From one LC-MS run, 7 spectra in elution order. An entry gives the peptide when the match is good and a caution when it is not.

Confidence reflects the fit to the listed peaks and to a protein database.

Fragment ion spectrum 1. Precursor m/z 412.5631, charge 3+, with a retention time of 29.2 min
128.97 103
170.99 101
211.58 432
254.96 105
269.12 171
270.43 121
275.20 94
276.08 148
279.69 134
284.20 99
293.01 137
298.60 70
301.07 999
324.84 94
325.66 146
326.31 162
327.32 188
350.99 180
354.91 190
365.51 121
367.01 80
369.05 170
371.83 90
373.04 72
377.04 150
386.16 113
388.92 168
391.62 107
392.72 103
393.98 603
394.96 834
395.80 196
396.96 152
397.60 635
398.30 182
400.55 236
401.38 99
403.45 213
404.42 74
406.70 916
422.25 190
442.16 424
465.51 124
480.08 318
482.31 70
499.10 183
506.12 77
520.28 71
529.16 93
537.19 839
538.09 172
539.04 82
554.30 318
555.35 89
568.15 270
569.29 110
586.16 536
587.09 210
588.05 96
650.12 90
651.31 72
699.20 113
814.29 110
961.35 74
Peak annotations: 128.97 y1-H2O | 211.58 y3²⁺ or y5-H2O³⁺ | 269.12 y4²⁺ | 275.20 y2 | 325.66 y5²⁺ | 327.32 b2 | 369.05 y6²⁺ | 397.60 y7²⁺ | 406.70 precursor-H2O³⁺ | 422.25 y3 | 442.16 b3 | 482.31 b4-NH3 | 499.10 b4 | 520.28 y4-NH3 | 537.19 y4 | 538.09 y4 iso1 | 586.16 b5 | 587.09 b5 iso1 | 650.12 y5 | 699.20 b6 | 814.29 b7 | 961.35 b8
Candidates:
1. (+57.02)-RIDGSLDFKK [toss-up, 60%]
2. RID(+57.02)GSLDFKK [long shot, 5%]

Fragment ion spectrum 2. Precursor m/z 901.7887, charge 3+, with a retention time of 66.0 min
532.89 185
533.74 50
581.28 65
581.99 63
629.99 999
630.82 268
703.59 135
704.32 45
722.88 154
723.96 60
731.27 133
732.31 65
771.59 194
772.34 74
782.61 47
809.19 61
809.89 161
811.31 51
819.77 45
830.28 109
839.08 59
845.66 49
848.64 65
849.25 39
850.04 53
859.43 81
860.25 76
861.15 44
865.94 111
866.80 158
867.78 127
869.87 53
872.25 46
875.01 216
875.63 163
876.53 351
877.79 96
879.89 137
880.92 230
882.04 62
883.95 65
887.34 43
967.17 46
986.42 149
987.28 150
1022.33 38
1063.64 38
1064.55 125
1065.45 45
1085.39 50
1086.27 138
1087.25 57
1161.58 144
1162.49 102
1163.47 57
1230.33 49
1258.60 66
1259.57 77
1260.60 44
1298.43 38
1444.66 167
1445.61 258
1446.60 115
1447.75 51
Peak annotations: 532.89 y9²⁺ | 581.28 y10²⁺ | 629.99 y11²⁺ | 703.59 y12²⁺ | 722.88 b12²⁺ | 731.27 b6 | 732.31 b6 iso1 | 771.59 b13²⁺ | 809.89 y14²⁺ | 859.43 b15-H2O²⁺ | 986.42 y17²⁺ | 1064.55 y9 | 1065.45 y9 iso1 | 1085.39 b9 | 1161.58 y10 | 1162.49 y10 iso1 | 1258.60 y11 | 1444.66 b12
Candidates:
1. VREAFQPQEPDFPPPPPDLEQLR with an M+1 precursor [very likely, 90%]

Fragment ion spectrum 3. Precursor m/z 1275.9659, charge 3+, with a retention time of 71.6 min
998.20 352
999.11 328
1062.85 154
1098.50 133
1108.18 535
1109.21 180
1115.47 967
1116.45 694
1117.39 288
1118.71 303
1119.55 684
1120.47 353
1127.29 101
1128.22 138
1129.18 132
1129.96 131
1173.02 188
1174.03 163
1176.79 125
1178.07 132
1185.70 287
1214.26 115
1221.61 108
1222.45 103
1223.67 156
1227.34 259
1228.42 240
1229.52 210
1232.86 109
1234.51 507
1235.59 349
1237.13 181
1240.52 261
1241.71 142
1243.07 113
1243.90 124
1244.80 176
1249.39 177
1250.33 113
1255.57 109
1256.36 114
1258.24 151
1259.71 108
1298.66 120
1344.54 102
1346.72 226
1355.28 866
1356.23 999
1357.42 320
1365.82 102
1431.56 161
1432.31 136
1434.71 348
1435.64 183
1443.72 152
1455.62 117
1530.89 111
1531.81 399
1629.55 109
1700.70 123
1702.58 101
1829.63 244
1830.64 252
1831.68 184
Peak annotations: 998.20 y19²⁺ | 1062.85 y20²⁺ | 1115.47 y11 | 1116.45 y11 iso1 | 1118.71 y31³⁺ | 1119.55 b21-H2O²⁺ | 1128.22 b21²⁺ | 1234.51 b23²⁺ | 1256.36 b12-NH3 | 1298.66 b24²⁺ | 1355.28 b25²⁺ | 1356.23 y13 | 1357.42 y13 iso1 | 1455.62 y14 | 1531.81 b29²⁺ | 1629.55 b15 | 1700.70 b16 | 1829.63 b17 | 1830.64 b17 iso1
Candidates:
1. DGLGQSSERELTQEVAEPEEAIVQIPQAGGENTITK with an M+2 precursor [likely, 70%]
2. DGLGQSSERELTQEVAEPEEAIVQIPQAGGEN(+0.98)TITK with an M+1 precursor [long shot, 15%]

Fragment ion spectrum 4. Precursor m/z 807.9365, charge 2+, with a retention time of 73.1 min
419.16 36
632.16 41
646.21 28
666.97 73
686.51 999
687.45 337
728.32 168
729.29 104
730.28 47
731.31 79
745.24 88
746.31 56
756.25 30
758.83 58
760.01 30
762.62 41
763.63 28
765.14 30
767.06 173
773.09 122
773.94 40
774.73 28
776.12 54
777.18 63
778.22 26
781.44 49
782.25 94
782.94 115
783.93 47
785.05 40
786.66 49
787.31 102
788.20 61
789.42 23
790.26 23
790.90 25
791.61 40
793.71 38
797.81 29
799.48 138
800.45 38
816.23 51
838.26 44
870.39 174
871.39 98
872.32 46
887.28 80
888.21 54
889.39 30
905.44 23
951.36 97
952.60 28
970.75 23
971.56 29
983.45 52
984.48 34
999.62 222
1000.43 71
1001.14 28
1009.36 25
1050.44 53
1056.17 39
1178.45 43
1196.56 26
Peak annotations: 419.16 y3 | 632.16 b5 | 686.51 y12²⁺ | 728.32 y6 | 729.29 y6 iso1 | 745.24 b6 | 816.23 b7 | 870.39 y8 | 871.39 y8 iso1 | 887.28 b8 | 888.21 b8 iso1 | 983.45 y9 | 1178.45 b11-H2O | 1196.56 b11
Candidates:
1. (+57.02)-GEPQYLAAPLVMLR [likely, 70%]

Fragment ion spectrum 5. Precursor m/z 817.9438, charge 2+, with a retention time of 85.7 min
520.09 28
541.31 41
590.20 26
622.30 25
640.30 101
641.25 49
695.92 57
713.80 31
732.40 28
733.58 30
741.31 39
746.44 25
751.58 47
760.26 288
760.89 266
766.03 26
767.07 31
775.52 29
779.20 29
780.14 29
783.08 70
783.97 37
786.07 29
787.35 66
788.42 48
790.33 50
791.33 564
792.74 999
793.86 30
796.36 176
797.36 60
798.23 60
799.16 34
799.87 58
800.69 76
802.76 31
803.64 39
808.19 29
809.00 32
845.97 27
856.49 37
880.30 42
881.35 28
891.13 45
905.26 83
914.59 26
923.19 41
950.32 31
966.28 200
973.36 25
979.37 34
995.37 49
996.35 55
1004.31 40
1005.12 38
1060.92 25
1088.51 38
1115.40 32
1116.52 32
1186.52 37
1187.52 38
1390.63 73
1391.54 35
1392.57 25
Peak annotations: 520.09 y5 | 541.31 b4 | 622.30 b5-H2O | 640.30 b5 | 641.25 b5 iso1 | 741.31 b6 | 760.26 b13²⁺ | 995.37 y9 | 1186.52 b10 | 1390.63 b12 | 1391.54 b12 iso1
Candidates:
1. (+57.02)-LKEIVTNFLAGFEP [long shot, 35%]

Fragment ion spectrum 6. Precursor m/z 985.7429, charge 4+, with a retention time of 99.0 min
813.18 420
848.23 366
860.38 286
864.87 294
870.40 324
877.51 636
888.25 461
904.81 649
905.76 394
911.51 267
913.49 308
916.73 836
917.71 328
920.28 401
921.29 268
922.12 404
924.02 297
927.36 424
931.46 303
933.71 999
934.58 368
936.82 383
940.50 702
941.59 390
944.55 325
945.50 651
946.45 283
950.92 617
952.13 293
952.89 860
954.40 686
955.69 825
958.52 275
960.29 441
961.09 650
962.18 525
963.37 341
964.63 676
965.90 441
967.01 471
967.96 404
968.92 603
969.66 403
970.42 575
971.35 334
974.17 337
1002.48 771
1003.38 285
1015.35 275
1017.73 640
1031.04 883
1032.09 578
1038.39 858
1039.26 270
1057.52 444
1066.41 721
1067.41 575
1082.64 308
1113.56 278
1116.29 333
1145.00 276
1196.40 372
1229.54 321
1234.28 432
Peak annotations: -
Candidates: unassigned

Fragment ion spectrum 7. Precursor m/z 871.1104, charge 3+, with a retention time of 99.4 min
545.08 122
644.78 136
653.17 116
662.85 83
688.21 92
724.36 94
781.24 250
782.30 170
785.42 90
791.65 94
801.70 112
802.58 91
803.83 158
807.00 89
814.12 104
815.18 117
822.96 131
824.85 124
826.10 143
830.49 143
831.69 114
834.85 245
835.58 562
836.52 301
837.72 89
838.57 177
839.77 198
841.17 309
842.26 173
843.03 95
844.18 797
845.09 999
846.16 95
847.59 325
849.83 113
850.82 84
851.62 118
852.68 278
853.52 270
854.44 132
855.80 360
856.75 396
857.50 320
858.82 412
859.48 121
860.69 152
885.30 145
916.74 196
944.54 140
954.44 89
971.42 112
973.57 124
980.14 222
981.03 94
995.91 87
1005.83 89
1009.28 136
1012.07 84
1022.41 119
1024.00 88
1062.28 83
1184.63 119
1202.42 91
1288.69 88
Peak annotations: 644.78 b11²⁺ | 724.36 y6 | 781.24 y7 | 859.48 b15²⁺ | 944.54 b17²⁺ | 980.14 b18²⁺ | 1184.63 b21²⁺ | 1288.69 b11
Candidates:
1. (+57.02)-TGVTEPC(+57.02)IFLISNLDLGAFDFPK [long shot, 35%]

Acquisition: Protease: trypsin. How were the ions fragmented? By CID. Fragment tolerance: 0.5 m/z.